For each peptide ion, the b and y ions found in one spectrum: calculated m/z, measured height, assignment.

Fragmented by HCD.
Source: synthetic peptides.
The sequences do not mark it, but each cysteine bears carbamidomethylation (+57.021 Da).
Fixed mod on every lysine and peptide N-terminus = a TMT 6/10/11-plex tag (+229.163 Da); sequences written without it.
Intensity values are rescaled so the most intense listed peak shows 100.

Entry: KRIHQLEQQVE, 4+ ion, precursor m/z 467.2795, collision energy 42
148.060; 57 y1+
247.129; 12 y2+
294.218; 2 b1++
331.896; 29 b4+++
372.268; 8 b2++
374.582; 97 b5+++
412.276; 52 b6+++
428.810; 4 b3++
455.291; 100 b7+++
497.340; 41 b4++
497.977; 56 b8+++
540.663; 1 b9+++
561.369; 65 b5++
617.911; 28 b6++
682.432; 76 b7++
746.462; 17 b8++
810.491; 2 b9++
993.672; 1 b4+

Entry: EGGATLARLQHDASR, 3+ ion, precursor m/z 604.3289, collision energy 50
167.098; 1 y3++
175.119; 100 y1+
262.151; 9 y2+
293.141; 2 y5++
333.188; 80 y3+
359.213; 19 b1+
416.234; 15 b2+
448.215; 21 y4+
473.256; 32 b3+
493.285; 13 b8++
544.293; 49 b4+
549.827; 4 b9++
585.274; 16 y5+
613.856; 19 b10++
645.341; 56 b5+
682.386; 2 b11++
713.333; 12 y6+
726.887; 3 y14++
739.899; 5 b12++
758.425; 23 b6+
826.417; 16 y7+
829.462; 14 b7+

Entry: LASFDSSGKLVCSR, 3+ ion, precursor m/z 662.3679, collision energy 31
175.119; 12 y1+
262.151; 3 y2+
343.254; 16 b1+
414.291; 10 b2+
422.182; 5 y3+
496.300; 3 y6++
501.323; 5 b3+
521.250; 3 y4+
524.810; 4 y7++
568.326; 4 y8++
611.842; 100 y9++
648.392; 9 b4+
669.356; 4 y10++
676.385; 10 b9++
732.927; 16 b10++
742.890; 3 y11++
763.419; 58 b5+
782.461; 16 b11++
786.406; 11 y12++
821.925; 23 y13++
850.451; 5 b6+
862.476; 8 b12++
905.992; 14 b13++
937.483; 3 b7+
1048.614; 2 y7+
1135.646; 3 y8+

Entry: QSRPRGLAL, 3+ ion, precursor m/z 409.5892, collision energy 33
132.102; 100 y1+
203.139; 36 y2+
301.185; 48 b3++
358.229; 27 b1+
435.269; 11 y8++
445.261; 14 b2+
456.272; 7 b6++
512.814; 14 b7++
548.333; 14 b8++
626.398; 52 y6+

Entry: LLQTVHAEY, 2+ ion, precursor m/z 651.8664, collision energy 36
182.081; 4 y1+
343.254; 9 b1+
456.338; 15 b2+
461.290; 38 b6++
496.808; 12 b7++
519.220; 8 y4+
561.329; 9 b8++
584.397; 34 b3+
685.445; 90 b4+
784.513; 100 b5+
921.572; 3 b6+

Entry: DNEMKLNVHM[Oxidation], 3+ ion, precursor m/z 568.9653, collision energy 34
166.053; 9 y1+
303.112; 14 y2+
345.197; 6 b1+
402.181; 1 y3+
459.240; 3 b2+
538.794; 35 b5++
588.283; 8 b3+
595.336; 23 b6++
652.358; 100 b7++
701.892; 31 b8++
719.323; 2 b4+
770.421; 2 b9++

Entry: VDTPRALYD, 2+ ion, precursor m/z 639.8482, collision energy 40
297.108; 25 y2+
329.239; 29 b1+
399.737; 39 b5++
435.256; 13 b6++
444.266; 100 b2+
491.798; 12 b7++
545.313; 65 b3+
573.329; 18 b8++
637.330; 6 y5+
734.383; 18 y6+
835.431; 55 y7+
950.458; 16 y8+

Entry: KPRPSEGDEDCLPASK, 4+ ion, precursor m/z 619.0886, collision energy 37
294.218; 1 b1++
316.202; 35 y4++
376.276; 10 y1+
420.795; 2 b3++
442.591; 13 b8+++
463.308; 43 y2+
485.605; 4 b9+++
523.947; 36 b10+++
534.345; 35 y3+
577.291; 11 b11+++
587.428; 4 b1+
631.398; 100 y4+
663.383; 23 b8++
727.904; 8 b9++
744.482; 2 y5+
785.417; 83 b10++
865.433; 29 b11++
921.975; 7 b12++

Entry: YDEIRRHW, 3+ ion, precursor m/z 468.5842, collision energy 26
205.097; 15 y1+
342.156; 4 y2+
384.225; 100 y5++
448.746; 43 y6++
508.260; 43 b2+
531.798; 22 b6++
600.328; 20 b7++
637.303; 57 b3+
906.488; 4 b5+

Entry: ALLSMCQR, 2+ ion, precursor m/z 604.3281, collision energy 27
175.119; 82 y1+
301.207; 100 b1+
303.178; 14 y2+
414.291; 67 b2+
463.208; 7 y3+
527.375; 56 b3+
594.249; 10 y4+
614.407; 48 b4+
681.281; 34 y5+
745.448; 43 b5+
794.365; 33 y6+
905.479; 24 b6+
907.449; 38 y7+
1033.537; 20 b7+

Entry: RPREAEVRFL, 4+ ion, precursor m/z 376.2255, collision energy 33
132.102; 50 y1+
193.639; 50 b1++
213.813; 11 b3+++
256.827; 72 b4+++
279.170; 22 y2+
280.506; 17 b5+++
320.216; 17 b3++
323.521; 100 b6+++
356.543; 17 b7+++
367.713; 6 y6++
372.877; 6 y9+++
386.271; 6 b1+
408.577; 33 b8+++
435.271; 72 y3+
457.600; 11 b9+++
484.777; 61 b6++
534.340; 89 y4+
558.812; 56 y9++
663.382; 22 y5+
734.420; 28 y6+
863.462; 6 y7+

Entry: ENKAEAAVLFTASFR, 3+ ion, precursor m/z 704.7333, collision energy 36
175.119; 33 y1+
322.187; 4 y2+
359.213; 12 b1+
409.219; 3 y3+
415.760; 13 b3++
451.279; 15 b4++
473.256; 6 b2+
480.257; 7 y4+
515.800; 56 b5++
551.319; 41 b6++
581.304; 14 y5+
586.837; 100 b7++
636.372; 88 b8++
692.914; 66 b9++
728.373; 31 y6+
766.448; 22 b10++
816.972; 11 b11++
820.472; 6 y13++
841.457; 34 y7+
852.490; 4 b12++
877.494; 21 y14++
896.006; 4 b13++
940.525; 19 y8+
969.540; 22 b14++
1011.562; 18 y9+
1030.593; 4 b5+
1082.599; 28 y10+
1101.630; 3 b6+
1172.668; 7 b7+
1211.642; 12 y11+
1271.736; 4 b8+
1282.679; 12 y12+
1384.820; 3 b9+

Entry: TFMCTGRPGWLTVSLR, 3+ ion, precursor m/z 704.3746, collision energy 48
175.119; 100 y1+
288.203; 10 y2+
331.218; 46 b1+
375.235; 10 y3+
474.303; 10 y4+
478.286; 66 b2+
542.267; 4 b7++
575.351; 14 y5+
609.327; 33 b3+
619.305; 5 b9++
688.435; 12 y6+
712.344; 7 b10++
769.357; 16 b4+
819.410; 4 b12++
874.515; 7 y7+
927.427; 5 b6+
931.536; 9 y8+
1028.589; 25 y9+

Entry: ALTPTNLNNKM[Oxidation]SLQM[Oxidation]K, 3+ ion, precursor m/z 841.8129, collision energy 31
301.207; 57 b1+
376.276; 29 y1+
414.291; 57 b2+
515.339; 100 b3+
735.415; 29 y8++
763.459; 43 b10++
764.454; 14 y4+
827.482; 29 b6+
851.486; 14 y5+
937.034; 14 b13++
940.567; 14 b7+
1001.064; 14 b14++
1005.050; 43 y13++
1055.574; 29 y14++
1112.116; 29 y15++